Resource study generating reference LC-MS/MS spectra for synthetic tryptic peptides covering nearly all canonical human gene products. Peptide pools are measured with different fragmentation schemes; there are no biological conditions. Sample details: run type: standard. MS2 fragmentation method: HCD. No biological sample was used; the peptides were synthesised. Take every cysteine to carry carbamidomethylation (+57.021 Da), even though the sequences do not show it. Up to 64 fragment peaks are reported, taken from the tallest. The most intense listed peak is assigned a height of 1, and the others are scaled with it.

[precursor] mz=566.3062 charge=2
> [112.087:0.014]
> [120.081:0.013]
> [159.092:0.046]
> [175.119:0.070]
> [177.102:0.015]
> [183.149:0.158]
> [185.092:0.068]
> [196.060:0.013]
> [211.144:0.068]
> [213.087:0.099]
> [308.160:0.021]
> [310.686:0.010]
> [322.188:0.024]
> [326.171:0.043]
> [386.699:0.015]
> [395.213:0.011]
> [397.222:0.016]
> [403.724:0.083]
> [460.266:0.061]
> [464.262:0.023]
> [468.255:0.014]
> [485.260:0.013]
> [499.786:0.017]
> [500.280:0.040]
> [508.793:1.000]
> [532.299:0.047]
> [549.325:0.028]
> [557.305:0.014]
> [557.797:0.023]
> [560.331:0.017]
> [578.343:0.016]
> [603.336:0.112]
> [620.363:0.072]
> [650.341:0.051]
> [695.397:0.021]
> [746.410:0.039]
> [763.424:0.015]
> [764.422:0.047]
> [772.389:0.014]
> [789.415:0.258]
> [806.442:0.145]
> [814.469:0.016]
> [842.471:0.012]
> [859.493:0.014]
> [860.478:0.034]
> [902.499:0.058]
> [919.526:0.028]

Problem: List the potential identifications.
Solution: DPIWAARFR
Match probability: 99%

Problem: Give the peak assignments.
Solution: y1 = 175.119 | y2 = 322.188 | y4 = 549.325 | y5 = 620.363 | y5^2+ = 310.686 | y6 = 806.442 | y6^2+ = 403.724 | y7 = 919.526 | y7^2+ = 460.266 | y8^2+ = 508.793 | b2 = 213.087 | b3 = 326.171 | y4-NH3 = 532.299 | y5-NH3 = 603.336 | y6-NH3 = 789.415 | y6-NH3^2+ = 395.213 | y7-NH3 = 902.499 | y8-NH3^2+ = 500.280 | b3-H2O = 308.160 | a2 = 185.092 | precursor-H2O^2+ = 557.305 | precursor-NH3^2+ = 557.797 | internal-PI-CO = 183.149 | internal-PI = 211.144 | internal-PIW = 397.222 | internal-WAAR = 485.260 | internal-PIWAAR = 695.397 | Imm-R-NH3 = 112.087 | Imm-F = 120.081 | Imm-W = 159.092

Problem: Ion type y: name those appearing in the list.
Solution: y1, y2, y4, y5, y6, y7 and y8.

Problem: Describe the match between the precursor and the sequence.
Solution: A theoretical m/z of 566.3065 puts the error at -0.6 ppm.

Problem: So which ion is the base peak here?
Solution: That's y8^2+ at m/z 508.793, in other words the last 8 residues (PIWAARFR), charge 2+.

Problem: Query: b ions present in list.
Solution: b2 and b3.